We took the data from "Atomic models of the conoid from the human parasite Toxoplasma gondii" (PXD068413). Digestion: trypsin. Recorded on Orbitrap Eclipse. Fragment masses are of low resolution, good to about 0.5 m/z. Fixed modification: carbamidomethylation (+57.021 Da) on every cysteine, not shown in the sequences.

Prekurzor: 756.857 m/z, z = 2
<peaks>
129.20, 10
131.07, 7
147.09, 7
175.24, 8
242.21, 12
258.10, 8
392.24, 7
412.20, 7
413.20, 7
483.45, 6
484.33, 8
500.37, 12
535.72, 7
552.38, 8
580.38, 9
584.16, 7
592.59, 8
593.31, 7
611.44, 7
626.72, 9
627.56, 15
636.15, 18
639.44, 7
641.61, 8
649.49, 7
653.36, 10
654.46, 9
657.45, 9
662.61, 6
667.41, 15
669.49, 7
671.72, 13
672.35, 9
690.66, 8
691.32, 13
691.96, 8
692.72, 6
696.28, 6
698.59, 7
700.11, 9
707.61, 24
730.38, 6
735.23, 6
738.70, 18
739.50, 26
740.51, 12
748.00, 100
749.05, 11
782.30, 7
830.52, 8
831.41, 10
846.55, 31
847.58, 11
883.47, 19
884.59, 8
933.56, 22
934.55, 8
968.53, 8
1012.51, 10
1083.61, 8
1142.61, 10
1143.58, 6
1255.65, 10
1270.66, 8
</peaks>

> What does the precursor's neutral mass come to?
The value is 1511.699 Da, the product of (m/z − 1.00728) and 2.

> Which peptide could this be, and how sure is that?
VAGTGGHSPTENTER, probability 0.99

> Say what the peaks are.
mz,ion
175.24,y1
552.38,a7
580.38,b7
639.44,a8
649.49,b8-H2O
667.41,b8
707.61,y14++
748.00,p-H2O++
846.55,y7
933.56,y8
934.55,y8 isotope

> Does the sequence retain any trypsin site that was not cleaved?
Missed cleavages: none.